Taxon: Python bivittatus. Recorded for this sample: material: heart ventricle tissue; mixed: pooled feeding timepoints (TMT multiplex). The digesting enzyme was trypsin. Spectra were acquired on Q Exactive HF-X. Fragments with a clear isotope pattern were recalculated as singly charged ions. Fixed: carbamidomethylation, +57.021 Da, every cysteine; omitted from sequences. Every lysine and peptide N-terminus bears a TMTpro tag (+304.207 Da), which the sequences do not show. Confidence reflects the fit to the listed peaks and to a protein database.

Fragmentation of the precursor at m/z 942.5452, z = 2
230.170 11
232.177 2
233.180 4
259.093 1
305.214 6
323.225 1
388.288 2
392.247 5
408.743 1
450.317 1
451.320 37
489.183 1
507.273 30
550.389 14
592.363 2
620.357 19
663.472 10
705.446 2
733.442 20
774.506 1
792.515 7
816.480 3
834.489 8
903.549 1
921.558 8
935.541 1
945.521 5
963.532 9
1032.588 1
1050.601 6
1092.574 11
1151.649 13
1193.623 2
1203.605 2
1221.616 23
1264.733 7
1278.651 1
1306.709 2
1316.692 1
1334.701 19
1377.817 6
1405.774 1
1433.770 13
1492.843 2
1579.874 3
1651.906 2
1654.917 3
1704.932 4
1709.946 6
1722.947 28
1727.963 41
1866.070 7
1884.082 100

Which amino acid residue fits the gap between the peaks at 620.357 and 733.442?
A gap of 113.085 fits leucine or isoleucine (L/I), residue mass 113.084.

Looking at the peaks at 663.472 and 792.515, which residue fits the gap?
The gap is 129.043, which matches glutamate (E), residue mass 129.043.

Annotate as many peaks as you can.
int(EE) 259.09, intact tag 305.21, b1 392.25, y1 451.32, int(TEEE) 489.18, b2 507.27, y2 550.39, a3 592.36, b3 620.36, y3 663.47, a4 705.45, b4 733.44, y4-H2O 774.51, y4 792.52, b5-H2O 816.48, b5 834.49, y5-H2O 903.55, y5 921.56, a6 935.54, b6-H2O 945.52, b6 963.53, y6-H2O 1032.59, y6 1050.60, b7 1092.57, y7 1151.65, a8 1193.62, b8-H2O 1203.61, b8 1221.62, y8 1264.73, a9 1306.71, b9-H2O 1316.69, b9 1334.70, y9 1377.82, a10 1405.77, b10 1433.77, y10 1492.84, precursor 1884.08

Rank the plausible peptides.
1) SDIITEEELVK (prob. 99%)

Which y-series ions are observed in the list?
y1, y2, y3, y4, y5, y6, y7, y8, y9 and y10.

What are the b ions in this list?
b1, b2, b3, b4, b5, b6, b7, b8, b9 and b10.